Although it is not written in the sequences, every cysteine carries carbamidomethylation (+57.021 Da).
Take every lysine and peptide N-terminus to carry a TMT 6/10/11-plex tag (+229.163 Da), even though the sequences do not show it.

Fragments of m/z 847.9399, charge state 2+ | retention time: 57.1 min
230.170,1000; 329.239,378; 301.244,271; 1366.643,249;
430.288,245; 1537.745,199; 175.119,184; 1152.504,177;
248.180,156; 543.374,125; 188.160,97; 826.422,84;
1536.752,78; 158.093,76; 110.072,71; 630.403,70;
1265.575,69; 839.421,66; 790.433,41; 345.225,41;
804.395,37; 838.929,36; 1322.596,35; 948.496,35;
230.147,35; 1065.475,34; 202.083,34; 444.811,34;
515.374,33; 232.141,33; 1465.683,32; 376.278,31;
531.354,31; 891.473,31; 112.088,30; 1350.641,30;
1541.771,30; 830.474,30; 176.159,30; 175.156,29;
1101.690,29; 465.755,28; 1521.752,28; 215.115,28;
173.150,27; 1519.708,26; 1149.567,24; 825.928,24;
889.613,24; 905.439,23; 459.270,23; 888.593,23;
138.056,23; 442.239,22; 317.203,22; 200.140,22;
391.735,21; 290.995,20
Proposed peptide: VTISCTGSNSNIGR
Match confidence: very high
Matched intensity: 72%
Bonds covered: 12 of 13
From protein: Ig lambda variable (A0A291NHA9)
Taxon: Felis catus
Measured neutral mass: 1693.865 Da
Identified fragments: 175.119 is y(1), 232.141 is y(2), 345.225 is y(3), 459.270 is y(4), 804.395 is y(8), 905.439 is y(9), 1065.475 is y(10), 1152.504 is y(11), 1265.575 is y(12), 1366.643 is y(13), 329.239 is b(1), 430.288 is b(2), 543.374 is b(3), 630.403 is b(4), 790.433 is b(5), 891.473 is b(6), 948.496 is b(7), 1149.567 is b(9), 1350.641 is b(11), 158.093 is y(1)-17, 215.115 is y(2)-17, 442.239 is y(4)-17, 301.244 is a(1), 515.374 is a(3), 838.929 is precursor-18^2+, 839.421 is precursor-17^2+, 202.083 is int. SN, 112.088 is Imm-R-17, 230.170 is intact tag

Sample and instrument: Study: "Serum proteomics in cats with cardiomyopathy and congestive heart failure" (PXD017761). Taxonomy: Felis catus. Conditions of this sample: material: serum. The proteins had been digested by trypsin. Instrument = Q Exactive.